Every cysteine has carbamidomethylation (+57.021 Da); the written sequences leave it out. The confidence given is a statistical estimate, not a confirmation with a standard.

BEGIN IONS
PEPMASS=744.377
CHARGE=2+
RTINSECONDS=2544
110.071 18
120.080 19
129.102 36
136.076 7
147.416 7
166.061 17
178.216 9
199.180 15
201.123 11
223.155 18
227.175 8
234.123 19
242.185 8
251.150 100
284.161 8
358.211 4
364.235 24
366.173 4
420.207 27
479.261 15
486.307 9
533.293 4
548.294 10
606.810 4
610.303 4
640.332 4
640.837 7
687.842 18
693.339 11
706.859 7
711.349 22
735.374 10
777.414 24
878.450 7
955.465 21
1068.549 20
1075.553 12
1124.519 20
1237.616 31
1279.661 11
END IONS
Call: LHIDMTPFLKESG
ID confidence: probable
Bond coverage: 9 of 12 | Peptide ends: one end was not made by the enzyme | Residues the ladder does not order: P7-F8, K10-S12
Fragment matches: 420.207 y4 | 533.293 y5 | 777.414 y7 | 878.450 y8 | 1124.519 y10 | 1237.616 y11 | 687.842 y12^2 | 251.150 b2 | 364.235 b3 | 479.261 b4 | 610.303 b5 | 711.349 b6 | 955.465 b8 | 1068.549 b9 | 706.859 b12^2 | 693.339 b6-18 | 223.155 a2 | 735.374 precursor-18^2 | 242.185 internal LK | 358.211 internal PFL | 366.173 internal HID | 486.307 internal PFLK | 110.071 immonium H | 120.080 immonium F

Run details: Sample conditions: run type: standard; material: synthetic tryptic peptide pool. MS2 spectra: HCD, acquired on Orbitrap Fusion ETD. No biological sample was used; the peptides were synthesised.